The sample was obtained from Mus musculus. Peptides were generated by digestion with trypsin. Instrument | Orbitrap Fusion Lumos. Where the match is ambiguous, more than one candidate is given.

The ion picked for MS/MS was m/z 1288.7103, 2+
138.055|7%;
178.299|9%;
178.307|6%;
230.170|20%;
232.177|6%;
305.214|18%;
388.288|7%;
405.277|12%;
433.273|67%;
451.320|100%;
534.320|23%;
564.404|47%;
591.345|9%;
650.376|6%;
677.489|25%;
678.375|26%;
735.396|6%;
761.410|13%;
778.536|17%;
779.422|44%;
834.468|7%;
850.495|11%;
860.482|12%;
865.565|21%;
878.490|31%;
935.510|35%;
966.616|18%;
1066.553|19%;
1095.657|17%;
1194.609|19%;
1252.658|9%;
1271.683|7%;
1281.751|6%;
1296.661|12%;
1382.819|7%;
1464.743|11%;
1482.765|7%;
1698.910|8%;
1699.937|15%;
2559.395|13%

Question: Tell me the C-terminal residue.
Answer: Lysine, symbol K.

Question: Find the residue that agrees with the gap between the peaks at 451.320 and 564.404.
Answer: Measured gap 113.084 versus residue mass 113.084: a match to leucine or isoleucine (L/I).

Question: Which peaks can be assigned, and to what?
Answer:
  451.320 y1 +K(+304.21)
  564.404 y2 +L
  677.489 y3 +L
  778.536 y4 +T
  865.565 y5 +S
  966.616 y6 +T
  1095.657 y7 +E
  1281.751 y9 +SV
  433.273 b1 +(+304.21)-Q
  534.320 b2 +T
  591.345 b3 +G
  678.375 b4 +S
  779.422 b5 +T
  878.490 b6 +V
  935.510 b7 +G
  1066.553 b8 +M
  1194.609 b9 +Q
  761.410 b5-H2O
  860.482 b6-H2O
  1464.743 b12-NH3
  405.277 a1
  650.376 a4
  850.495 a6
  305.214 intact tag

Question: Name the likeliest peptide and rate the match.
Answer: (+304.21)-QTGSTVGMQTSVETSTLLK(+304.21) (prob. 0.99)

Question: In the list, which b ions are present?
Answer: b1, b2, b3, b4, b5, b6, b7, b8 and b9.

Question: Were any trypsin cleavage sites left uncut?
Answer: None present.

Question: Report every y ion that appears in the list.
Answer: y1, y2, y3, y4, y5, y6, y7 and y9.